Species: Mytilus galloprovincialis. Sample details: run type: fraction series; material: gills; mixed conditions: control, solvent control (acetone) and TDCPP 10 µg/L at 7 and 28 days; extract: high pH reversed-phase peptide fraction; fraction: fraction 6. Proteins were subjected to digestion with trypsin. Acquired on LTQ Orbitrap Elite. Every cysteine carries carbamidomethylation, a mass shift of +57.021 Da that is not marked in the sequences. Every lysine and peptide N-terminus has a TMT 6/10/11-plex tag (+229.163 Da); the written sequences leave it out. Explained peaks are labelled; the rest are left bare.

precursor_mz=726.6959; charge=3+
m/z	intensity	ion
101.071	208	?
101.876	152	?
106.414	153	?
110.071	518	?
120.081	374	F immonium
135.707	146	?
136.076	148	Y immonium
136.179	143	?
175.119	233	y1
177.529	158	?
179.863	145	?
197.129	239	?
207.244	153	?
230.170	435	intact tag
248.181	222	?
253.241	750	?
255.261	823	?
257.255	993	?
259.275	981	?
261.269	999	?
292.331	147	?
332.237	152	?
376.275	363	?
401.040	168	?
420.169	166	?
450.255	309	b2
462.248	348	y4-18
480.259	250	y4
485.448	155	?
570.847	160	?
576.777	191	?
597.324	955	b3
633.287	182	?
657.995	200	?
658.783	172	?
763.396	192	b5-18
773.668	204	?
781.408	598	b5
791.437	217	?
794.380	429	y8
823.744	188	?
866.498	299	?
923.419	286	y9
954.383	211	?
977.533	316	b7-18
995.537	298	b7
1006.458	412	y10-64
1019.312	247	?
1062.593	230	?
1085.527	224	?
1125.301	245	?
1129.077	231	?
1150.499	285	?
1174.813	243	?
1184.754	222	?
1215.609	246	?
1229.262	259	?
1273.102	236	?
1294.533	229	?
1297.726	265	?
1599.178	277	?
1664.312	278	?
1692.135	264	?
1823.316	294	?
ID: GYFPSITLM(+15.99)EGGAETGFR
Assignment confidence: 90%
Elemental formula: C95[13C]4H149N22[15N]O30S
Calculated mass: 2177.0666 Da
From protein: Actin-modulator (MGAL_10B092197A, A0A8B6E885)
Residues: 140-157
Observed mass: 2177.066 Da